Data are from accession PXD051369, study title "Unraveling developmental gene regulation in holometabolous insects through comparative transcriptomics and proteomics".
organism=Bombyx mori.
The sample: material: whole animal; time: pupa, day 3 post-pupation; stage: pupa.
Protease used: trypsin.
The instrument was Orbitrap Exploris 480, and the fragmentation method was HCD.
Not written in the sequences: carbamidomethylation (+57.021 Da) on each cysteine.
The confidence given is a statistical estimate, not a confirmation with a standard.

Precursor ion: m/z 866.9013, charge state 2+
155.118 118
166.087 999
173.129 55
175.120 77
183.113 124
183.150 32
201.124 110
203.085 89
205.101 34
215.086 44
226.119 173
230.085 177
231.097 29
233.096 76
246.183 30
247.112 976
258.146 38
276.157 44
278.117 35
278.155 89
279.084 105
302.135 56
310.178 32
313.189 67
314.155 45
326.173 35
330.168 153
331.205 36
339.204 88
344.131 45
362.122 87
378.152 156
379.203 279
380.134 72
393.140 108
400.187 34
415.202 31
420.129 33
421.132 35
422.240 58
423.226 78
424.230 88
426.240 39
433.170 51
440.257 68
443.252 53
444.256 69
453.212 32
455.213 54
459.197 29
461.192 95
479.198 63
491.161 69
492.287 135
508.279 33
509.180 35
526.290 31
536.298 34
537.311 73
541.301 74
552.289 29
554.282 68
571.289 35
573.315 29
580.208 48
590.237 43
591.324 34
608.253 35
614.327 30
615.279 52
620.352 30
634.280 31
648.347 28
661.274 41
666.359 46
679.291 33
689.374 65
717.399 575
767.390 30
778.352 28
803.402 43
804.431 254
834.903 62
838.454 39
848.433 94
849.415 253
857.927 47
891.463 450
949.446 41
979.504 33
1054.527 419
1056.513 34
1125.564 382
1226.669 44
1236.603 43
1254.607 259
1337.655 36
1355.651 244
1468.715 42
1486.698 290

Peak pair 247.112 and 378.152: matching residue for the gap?
With a residue mass of 131.040, methionine (M) matches the gap of 131.040.

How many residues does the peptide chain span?
A total of 15 residues.

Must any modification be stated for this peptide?
Yes, record oxidation on M2.

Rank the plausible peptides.
VM[Oxidation]MTEAYSSPQITMK
Confidence: confident

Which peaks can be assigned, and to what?
m/z 183.113: b2-CH4SO
m/z 205.101: internal-MT-CO
m/z 215.086: internal-MT-H2O
m/z 226.119: internal-PQ
m/z 231.097: internal-TE
m/z 233.096: internal-MT
m/z 247.112: b2
m/z 278.155: y2
m/z 279.084: internal-M[Oxidation]M
m/z 302.135: internal-TEA
m/z 314.155: b3-CH4SO
m/z 339.204: internal-PQI
m/z 362.122: internal-M[Oxidation]MT-H2O
m/z 378.152: b3
m/z 379.203: y3
m/z 380.134: internal-M[Oxidation]MT
m/z 400.187: internal-SSPQ
m/z 415.202: b4-CH4SO
m/z 461.192: b4-H2O
m/z 479.198: b4
m/z 492.287: y4
m/z 554.282: y10-H2O^2+
m/z 571.289: internal-PQITM
m/z 590.237: b5-H2O
m/z 615.279: b6-CH4SO
m/z 620.352: y5
m/z 661.274: b6-H2O
m/z 717.399: y6
m/z 778.352: b7-CH4SO
m/z 804.431: y7
m/z 834.903: prec-CH4SO^2+
m/z 891.463: y8
m/z 1054.527: y9
m/z 1125.564: y10
m/z 1236.603: y11-H2O
m/z 1254.607: y11
m/z 1337.655: y12-H2O
m/z 1355.651: y12
m/z 1486.698: y13

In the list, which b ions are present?
b2, b3 and b4.

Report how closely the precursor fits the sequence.
From the calculated m/z, 866.9014, an error of -0.1 ppm follows.

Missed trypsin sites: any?
None.